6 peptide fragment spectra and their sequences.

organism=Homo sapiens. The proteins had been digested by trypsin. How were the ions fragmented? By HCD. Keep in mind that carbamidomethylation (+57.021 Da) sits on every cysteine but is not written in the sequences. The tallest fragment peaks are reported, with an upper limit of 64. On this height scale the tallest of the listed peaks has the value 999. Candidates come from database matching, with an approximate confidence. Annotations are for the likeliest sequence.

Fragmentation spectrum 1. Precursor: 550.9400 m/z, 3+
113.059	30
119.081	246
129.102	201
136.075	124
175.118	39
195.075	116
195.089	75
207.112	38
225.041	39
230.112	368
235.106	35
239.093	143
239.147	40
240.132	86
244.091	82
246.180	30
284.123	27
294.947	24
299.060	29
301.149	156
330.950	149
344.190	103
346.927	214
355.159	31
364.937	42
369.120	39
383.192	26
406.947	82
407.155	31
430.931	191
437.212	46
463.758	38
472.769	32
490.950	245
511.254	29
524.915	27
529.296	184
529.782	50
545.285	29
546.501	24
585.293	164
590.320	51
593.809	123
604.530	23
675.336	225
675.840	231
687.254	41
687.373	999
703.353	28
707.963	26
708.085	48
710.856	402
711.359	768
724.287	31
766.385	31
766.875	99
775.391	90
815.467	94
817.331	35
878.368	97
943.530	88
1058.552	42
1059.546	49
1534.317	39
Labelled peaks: 175.118 [y1 +R] | 590.320 [y6] | 687.373 [y7 +P] | 344.190 [y7 2+] | 815.467 [y8 +K] | 943.530 [y9 +Q] | 1058.552 [y10 +D] | 529.782 [y10 2+] | 593.809 [y11 2+ +Q] | 675.336 [y12 2+ +Y] | 710.856 [y13 2+ +A] | 230.112 [b2 +TQ] | 301.149 [b3 +A] | 463.758 [y9-NH3 2+] | 585.293 [y11-NH3 2+] | 284.123 [b3-NH3] | 817.331 [b7-H2O] | 207.112 [internal AY-CO] | 235.106 [internal AY] | 244.091 [internal QD] | 407.155 [internal YQD] | 136.075 [imm. Y] | 675.840 [y12 2+ iso1] | 711.359 [y13 2+ iso1] | 1059.546 [y10 iso1]
Proposed peptide: TQAYQDQKPGTSGLR via the M+1 peak
Est. probability: 90%
Stretches of unproven order: T1-Q2, G10-L14

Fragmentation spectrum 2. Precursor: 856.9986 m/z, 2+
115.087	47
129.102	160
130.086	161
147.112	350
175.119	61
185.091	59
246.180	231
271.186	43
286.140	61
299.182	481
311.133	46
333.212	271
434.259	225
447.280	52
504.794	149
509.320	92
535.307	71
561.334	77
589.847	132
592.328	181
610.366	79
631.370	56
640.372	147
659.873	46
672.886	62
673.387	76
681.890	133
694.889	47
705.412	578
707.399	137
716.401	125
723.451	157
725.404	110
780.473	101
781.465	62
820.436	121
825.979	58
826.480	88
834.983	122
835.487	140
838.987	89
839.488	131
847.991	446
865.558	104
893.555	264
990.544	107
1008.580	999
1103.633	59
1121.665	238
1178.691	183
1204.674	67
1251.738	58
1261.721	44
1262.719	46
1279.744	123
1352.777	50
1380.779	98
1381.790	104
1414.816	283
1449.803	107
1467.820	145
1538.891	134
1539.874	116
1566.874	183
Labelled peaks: 147.112 [y1 +K] | 246.180 [y2 +V] | 333.212 [y3 +S] | 434.259 [y4 +T] | 535.307 [y5 +T] | 592.328 [y6 +G] | 705.412 [y7 +L] | 820.436 [y8 +D] | 990.544 [y10 +GI] | 1103.633 [y11 +L] | 1204.674 [y12 +T] | 1414.816 [y14 +PI] | 299.182 [b3 +AAR] | 509.320 [b5 +PI] | 610.366 [b6 +T] | 723.451 [b7 +L] | 780.473 [b8 +G] | 893.555 [b9 +I] | 447.280 [b9 2+] | 1008.580 [b10 +D] | 504.794 [b10 2+] | 1121.665 [b11 +L] | 561.334 [b11 2+] | 1178.691 [b12 +G] | 589.847 [b12 2+] | 1279.744 [b13 +T] | 640.372 [b13 2+] | 1380.779 [b14 +T] | 1467.820 [b15 +S] | 1566.874 [b16 +V] | 129.102 [y1-H2O] | 130.086 [y1-NH3] | 1261.721 [b13-H2O] | 631.370 [b13-H2O 2+] | 681.890 [b14-H2O 2+] | 1449.803 [b15-H2O] | 725.404 [b15-H2O 2+] | 115.087 [a2] | 271.186 [a3] | 865.558 [a9] | 1251.738 [a13] | 1352.777 [a14] | 1538.891 [a16] | 847.991 [precursor-H2O 2+] | 286.140 [internal GID] | 1262.719 [b13-H2O iso1] | 1381.790 [b14 iso1]
Proposed peptide: AARPITLGIDLGTTSVK
Est. probability: 99%
Stretches of unproven order: A1-R3, P4-I5

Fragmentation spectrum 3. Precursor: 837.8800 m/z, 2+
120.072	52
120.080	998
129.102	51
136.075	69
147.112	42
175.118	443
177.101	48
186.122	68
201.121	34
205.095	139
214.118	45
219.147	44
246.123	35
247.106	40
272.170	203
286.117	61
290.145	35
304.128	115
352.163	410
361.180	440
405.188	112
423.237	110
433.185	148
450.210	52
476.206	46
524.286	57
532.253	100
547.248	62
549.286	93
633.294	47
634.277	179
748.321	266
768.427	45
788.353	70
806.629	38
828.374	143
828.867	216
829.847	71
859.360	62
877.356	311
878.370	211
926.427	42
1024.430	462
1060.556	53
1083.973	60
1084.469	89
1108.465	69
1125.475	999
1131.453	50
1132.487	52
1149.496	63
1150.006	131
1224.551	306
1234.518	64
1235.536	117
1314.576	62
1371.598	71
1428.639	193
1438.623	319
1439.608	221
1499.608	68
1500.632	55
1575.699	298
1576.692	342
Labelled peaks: 175.118 [y1 +R] | 290.145 [y2 +D] | 361.180 [y3 +A] | 476.206 [y4 +D] | 547.248 [y5 +A] | 634.277 [y6 +S] | 748.321 [y7 +N] | 877.356 [y8 +E] | 1024.430 [y9 +F] | 1125.475 [y10 +T] | 1224.551 [y11 +V] | 1371.598 [y12 +F] | 1428.639 [y13 +G] | 1575.699 [y14 +F] | 788.353 [y14 2+] | 247.106 [b2 +[+42.0106]-GF] | 304.128 [b3 +G] | 1314.576 [b12] | 1500.632 [b14 +AD] | 859.360 [y8-H2O] | 1108.465 [y10-NH3] | 286.117 [b3-H2O] | 433.185 [b4-H2O] | 532.253 [b5-H2O] | 633.294 [b6-H2O] | 828.867 [precursor-H2O 2+] | 177.101 [internal FG-CO] | 201.121 [internal VT] | 205.095 [internal FG] | 352.163 [internal FGF] | 120.080 [imm. F] | 1576.692 [y14 iso1]
Proposed peptide: [+42.0106]-GFGFVTFENSADADR
Est. probability: 90%
Stretches of unproven order: none

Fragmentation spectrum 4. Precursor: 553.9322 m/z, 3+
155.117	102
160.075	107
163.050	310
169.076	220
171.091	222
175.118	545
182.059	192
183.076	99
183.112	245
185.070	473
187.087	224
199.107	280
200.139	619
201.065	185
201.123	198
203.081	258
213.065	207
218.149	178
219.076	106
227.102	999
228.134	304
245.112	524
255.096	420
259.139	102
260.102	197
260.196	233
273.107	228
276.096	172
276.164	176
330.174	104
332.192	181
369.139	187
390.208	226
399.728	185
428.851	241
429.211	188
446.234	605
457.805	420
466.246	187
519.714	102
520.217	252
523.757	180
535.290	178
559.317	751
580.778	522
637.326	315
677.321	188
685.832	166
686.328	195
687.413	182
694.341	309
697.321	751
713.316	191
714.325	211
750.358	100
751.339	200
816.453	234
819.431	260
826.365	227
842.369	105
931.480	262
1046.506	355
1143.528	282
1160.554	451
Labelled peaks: 218.149 [y2 +AK] | 332.192 [y3 +N] | 446.234 [y4 +N] | 559.317 [y5 +L] | 687.413 [y6 +K] | 816.453 [y7 +E] | 931.480 [y8 +D] | 466.246 [y8 2+] | 1046.506 [y9 +D] | 523.757 [y9 2+] | 1160.554 [y10 +N] | 580.778 [y10 2+] | 637.326 [y11 2+ +L] | 694.341 [y12 2+ +N] | 273.107 [b2 +[+42.0106]-TE] | 200.139 [y2-H2O] | 201.123 [y2-NH3] | 429.211 [y4-NH3] | 399.728 [y7-H2O 2+] | 1143.528 [y10-NH3] | 685.832 [y12-NH3 2+] | 255.096 [b2-H2O] | 369.139 [b3-H2O] | 245.112 [a2] | 228.134 [internal NL] | 686.328 [y12-NH3 2+ iso1]
Proposed peptide: [+42.0106]-TENLNDDEKLNNAK
Est. probability: 99%
Stretches of unproven order: T1-E2, A13-K14

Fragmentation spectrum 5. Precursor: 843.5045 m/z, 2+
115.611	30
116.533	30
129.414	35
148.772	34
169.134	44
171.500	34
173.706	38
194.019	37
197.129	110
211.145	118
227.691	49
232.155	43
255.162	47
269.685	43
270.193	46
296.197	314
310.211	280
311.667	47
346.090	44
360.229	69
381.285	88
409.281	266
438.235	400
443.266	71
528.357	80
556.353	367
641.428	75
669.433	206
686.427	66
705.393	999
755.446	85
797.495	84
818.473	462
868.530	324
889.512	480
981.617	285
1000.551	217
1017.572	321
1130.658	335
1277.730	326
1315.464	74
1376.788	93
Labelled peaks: 438.235 [y3 +YQK] | 705.393 [y6 +PAV] | 818.473 [y7 +I] | 889.512 [y8 +A] | 1017.572 [y9 +Q] | 1130.658 [y10 +L] | 1277.730 [y11 +F] | 1376.788 [y12 +V] | 211.145 [b2 +LP] | 310.211 [b3 +V] | 409.281 [b4 +V] | 556.353 [b5 +F] | 669.433 [b6 +L] | 797.495 [b7 +Q] | 868.530 [b8 +A] | 981.617 [b9 +I] | 1000.551 [y9-NH3] | 381.285 [a4] | 528.357 [a5] | 169.134 [internal PV-CO] | 197.129 [internal PV] | 296.197 [internal PVV] | 360.229 [internal VFL] | 443.266 [internal PVVF]
Proposed peptide: LPVVFLQAIPAVYQK
Est. probability: 99%
Stretches of unproven order: L1-P2, P10-V12, Y13-K15

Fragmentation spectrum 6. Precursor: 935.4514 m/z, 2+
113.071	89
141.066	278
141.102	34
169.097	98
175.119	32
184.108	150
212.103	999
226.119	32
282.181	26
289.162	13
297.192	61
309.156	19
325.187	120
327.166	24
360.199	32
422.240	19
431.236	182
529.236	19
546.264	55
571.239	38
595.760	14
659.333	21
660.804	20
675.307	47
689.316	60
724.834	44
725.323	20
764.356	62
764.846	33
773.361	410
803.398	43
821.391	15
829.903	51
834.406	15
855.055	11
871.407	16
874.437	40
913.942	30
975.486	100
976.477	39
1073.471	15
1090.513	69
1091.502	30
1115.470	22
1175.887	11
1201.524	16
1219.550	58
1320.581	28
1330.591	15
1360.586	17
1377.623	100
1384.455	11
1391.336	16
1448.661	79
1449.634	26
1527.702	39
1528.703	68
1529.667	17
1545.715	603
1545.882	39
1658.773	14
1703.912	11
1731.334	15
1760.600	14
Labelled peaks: 175.119 [y1 +R] | 289.162 [y2 +N] | 360.199 [y3 +A] | 431.236 [y4 +A] | 546.264 [y5 +D] | 675.307 [y6 +E] | 803.398 [y7 +K] | 874.437 [y8 +A] | 975.486 [y9 +T] | 1090.513 [y10 +D] | 1219.550 [y11 +E] | 660.804 [y12 2+ +T] | 1377.623 [y13 +G] | 689.316 [y13 2+] | 1448.661 [y14 +A] | 724.834 [y14 2+] | 1545.715 [y15 +P] | 773.361 [y15 2+] | 829.903 [y16 2+ +L] | 141.066 [b1 +[+43.0058]-P] | 212.103 [b2 +A] | 325.187 [b3 +L] | 422.240 [b4 +P] | 529.236 [y5-NH3] | 1360.586 [y13-NH3] | 1527.702 [y15-H2O] | 764.356 [y15-H2O 2+] | 764.846 [y15-NH3 2+] | 821.391 [y16-NH3 2+] | 113.071 [a1] | 184.108 [a2] | 297.192 [a3] | 141.102 [internal PA-CO] | 169.097 [internal PA] | 226.119 [internal PAG] | 282.181 [internal ALP] | 327.166 [internal PAGT] | 571.239 [internal PAGTED] | 1528.703 [y15-H2O iso1]
Proposed peptide: [+43.0058]-PALPAGTEDTAKEDAANR
Est. probability: 99%
Stretches of unproven order: none